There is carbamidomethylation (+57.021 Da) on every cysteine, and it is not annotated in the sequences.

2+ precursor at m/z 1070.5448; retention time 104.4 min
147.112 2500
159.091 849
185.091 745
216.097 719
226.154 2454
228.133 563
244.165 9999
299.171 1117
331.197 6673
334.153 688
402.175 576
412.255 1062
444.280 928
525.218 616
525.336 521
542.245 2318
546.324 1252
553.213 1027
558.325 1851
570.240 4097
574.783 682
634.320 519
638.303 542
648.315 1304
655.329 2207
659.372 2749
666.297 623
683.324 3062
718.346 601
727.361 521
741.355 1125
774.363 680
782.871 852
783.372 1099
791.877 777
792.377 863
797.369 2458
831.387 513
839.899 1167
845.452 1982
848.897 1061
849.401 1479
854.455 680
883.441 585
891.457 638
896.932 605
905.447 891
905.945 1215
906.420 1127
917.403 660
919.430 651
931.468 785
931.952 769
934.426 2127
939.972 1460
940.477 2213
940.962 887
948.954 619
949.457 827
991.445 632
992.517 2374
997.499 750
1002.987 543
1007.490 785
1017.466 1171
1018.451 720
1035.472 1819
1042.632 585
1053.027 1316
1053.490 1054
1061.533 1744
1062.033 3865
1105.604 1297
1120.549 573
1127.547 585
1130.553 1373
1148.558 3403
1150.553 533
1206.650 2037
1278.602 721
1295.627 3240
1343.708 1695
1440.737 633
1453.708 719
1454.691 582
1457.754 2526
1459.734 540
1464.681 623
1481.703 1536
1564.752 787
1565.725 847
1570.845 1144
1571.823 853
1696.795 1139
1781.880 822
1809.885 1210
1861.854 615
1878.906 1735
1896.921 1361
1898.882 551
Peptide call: FNGGGHINHTIFWTNLSPK (prob. 0.99)
Chemical formula: C99H142N28O26; Calculated mass: 2139.0650 Da; Precursor mass error: +4.7 ppm; Share of listed intensity explained: 83%; Cleavages seen: 15 of 18; Taxon: Mus musculus; Residues whose order the peaks leave open: F1-N2
Fragment ions: y1 (147.112); y2 (244.165); y3 (331.197); y4 (444.280); y5 (558.325); y6 (659.372); y7 (845.452); y8 (992.517); y9 (1105.604); y10 (1206.650); y11 (1343.708); y12 (1457.754); y13 (1570.845); y14^2 (854.455); y17^2 (939.972); b6 (570.240); b7 (683.324); b8 (797.369); b9 (934.426); b10 (1035.472); b11 (1148.558); b11^2 (574.783); b12 (1295.627); b12^2 (648.315); b13 (1481.703); b13^2 (741.355); b14^2 (791.877); b15 (1696.795); b15^2 (848.897); b16 (1809.885); b16^2 (905.447); b17 (1896.921); b17^2 (948.954); y2-18 (226.154); y12-17 (1440.737); y17-17^2 (931.468); b6-17 (553.213); b7-17 (666.297); b9-17 (917.403); b10-18 (1017.466); b10-17 (1018.451); b11-18 (1130.553); b12-17 (1278.602); b13-17 (1464.681); b14-18 (1564.752); b14-17 (1565.725); b14-18^2 (782.871); b14-17^2 (783.372); b15-18^2 (839.899); b16-17^2 (896.932); b17-18 (1878.906); a6 (542.245); a7 (655.329); a13 (1453.708); a16 (1781.880); precursor-18^2 (1061.533); precursor-17^2 (1062.033); internal-SP (185.091); internal-TN (216.097); internal-IN (228.133); internal-FW (334.153); internal-WTN (402.175); imm. W (159.091); b14^2 13C (792.377); b15^2 13C (849.401); b16^2 13C (905.945); y17^2 13C (940.477); b17^2 13C (949.457)

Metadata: Sample: Mus musculus. Recorded for this sample: genotype: wild type. Digestion enzyme: trypsin. Mass spectrometer Q Exactive Plus, fragmentation HCD.